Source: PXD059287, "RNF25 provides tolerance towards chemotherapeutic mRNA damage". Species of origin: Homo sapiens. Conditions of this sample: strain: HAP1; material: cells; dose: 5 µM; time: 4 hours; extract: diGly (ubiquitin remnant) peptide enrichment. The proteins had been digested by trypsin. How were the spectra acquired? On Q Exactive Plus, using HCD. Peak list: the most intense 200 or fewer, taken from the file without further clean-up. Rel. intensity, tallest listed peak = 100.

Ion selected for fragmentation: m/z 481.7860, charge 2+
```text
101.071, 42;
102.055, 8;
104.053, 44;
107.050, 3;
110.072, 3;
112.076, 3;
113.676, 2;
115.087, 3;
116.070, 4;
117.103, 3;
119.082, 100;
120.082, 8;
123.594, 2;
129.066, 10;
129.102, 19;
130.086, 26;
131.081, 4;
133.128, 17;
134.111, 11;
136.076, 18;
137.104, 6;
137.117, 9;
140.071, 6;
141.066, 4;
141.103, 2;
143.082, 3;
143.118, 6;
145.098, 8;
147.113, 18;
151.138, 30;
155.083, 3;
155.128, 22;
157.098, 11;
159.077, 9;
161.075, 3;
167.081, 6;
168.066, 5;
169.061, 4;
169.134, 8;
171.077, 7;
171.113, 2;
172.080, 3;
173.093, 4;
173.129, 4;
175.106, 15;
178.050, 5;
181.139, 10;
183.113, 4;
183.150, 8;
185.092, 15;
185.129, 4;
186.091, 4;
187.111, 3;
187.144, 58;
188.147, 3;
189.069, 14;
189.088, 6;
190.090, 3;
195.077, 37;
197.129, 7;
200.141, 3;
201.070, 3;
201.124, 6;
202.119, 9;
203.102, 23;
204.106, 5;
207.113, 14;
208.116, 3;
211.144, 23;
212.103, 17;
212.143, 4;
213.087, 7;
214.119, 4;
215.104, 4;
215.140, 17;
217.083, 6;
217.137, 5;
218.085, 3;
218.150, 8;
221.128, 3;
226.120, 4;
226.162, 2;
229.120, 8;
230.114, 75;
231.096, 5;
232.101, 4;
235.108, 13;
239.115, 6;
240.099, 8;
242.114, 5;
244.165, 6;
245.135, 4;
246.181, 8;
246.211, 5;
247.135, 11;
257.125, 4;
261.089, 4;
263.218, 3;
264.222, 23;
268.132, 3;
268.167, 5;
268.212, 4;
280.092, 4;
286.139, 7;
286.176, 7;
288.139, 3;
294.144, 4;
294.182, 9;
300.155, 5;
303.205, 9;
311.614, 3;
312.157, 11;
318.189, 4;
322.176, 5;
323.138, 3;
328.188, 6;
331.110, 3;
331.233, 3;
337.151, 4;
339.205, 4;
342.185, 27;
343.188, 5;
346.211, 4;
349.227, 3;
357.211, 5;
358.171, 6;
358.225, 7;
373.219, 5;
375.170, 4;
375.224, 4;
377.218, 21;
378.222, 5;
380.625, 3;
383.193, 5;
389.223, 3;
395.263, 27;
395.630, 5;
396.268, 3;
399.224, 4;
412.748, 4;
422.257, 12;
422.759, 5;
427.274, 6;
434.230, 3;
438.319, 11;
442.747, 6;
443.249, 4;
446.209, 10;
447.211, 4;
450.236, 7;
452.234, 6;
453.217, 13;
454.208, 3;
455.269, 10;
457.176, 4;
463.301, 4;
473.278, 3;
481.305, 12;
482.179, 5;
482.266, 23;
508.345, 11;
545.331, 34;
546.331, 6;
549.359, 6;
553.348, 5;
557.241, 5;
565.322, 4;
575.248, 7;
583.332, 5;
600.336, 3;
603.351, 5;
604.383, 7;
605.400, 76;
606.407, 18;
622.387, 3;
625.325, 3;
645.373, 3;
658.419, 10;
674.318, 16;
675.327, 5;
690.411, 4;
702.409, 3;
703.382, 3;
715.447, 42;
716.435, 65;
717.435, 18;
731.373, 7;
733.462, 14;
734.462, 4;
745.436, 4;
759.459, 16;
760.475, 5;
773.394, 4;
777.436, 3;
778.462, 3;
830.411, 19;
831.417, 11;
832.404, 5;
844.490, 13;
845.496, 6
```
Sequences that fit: {"TQQPLMLK[Label:2H(4)]": "secure, 99%"}
Theoretical neutral mass: 961.5568 Da
Error: +0.6 ppm
Share of listed intensity explained: 30%
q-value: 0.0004
Organism: Homo sapiens
Annotation: 101.071 [imm(Q)] | 104.053 [imm(M)] | 133.128 [y1-H2O] | 134.111 [y1-NH3] | 151.138 [y1] | 202.119 [a2] | 212.103 [b2-H2O] | 213.087 [b2-NH3] | 230.114 [b2] | 246.211 [y2-H2O] | 264.222 [y2] | 303.205 [y5 2+] | 339.205 [int(QPL)] | 342.185 [int(PLM)] | 343.188 [int(PLM) 13C] | 358.171 [b3] | 395.263 [y3] | 396.268 [y3 13C] | 455.269 [int(PLML)] | 473.278 [p-NH3 2+] | 508.345 [y4] | 605.400 [y5] | 606.407 [y5 13C] | 716.435 [y6-NH3] | 717.435 [y6-NH3 13C] | 733.462 [y6] | 734.462 [y6 13C] | 844.490 [y7-NH3] | 845.496 [y7-NH3 13C]